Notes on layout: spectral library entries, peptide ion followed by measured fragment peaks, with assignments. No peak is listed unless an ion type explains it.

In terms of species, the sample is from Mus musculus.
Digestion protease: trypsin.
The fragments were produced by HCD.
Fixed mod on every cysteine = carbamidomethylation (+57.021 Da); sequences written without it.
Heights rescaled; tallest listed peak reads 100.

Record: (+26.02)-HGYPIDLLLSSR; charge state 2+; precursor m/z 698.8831
(110.072 42) <H immonium>
(136.076 29) <Y immonium>
(136.087 34) <a(1)>
(158.094 6) <y(1)-NH3>
(164.082 24) <b(1)>
(173.129 12) <int(LS-CO)>
(175.119 28) <y(1)>
(183.149 14) <int(PI-CO)>
(193.108 7) <a(2)>
(199.181 6) <int(LL-CO)>
(201.123 13) <int(LS)>
(211.144 8) <int(PI)>
(221.103 54) <b(2)>
(227.176 6) <int(LL)>
(229.119 5) <int(ID)>
(356.171 67) <a(3)>
(384.166 91) <b(3)>
(462.267 7) <y(4)>
(507.302 8) <y(9)(2+)>
(575.351 6) <y(5)>
(688.436 23) <y(6)>
(689.874 5) <precursor-H2O(2+)>
(709.327 13) <b(6)>
(803.463 12) <y(7)>
(822.407 6) <b(7)>
(935.498 5) <b(8)>
(1013.598 100) <y(9)>
(1176.666 15) <y(10)>
(1233.684 22) <y(11)>
How sure: high, 85%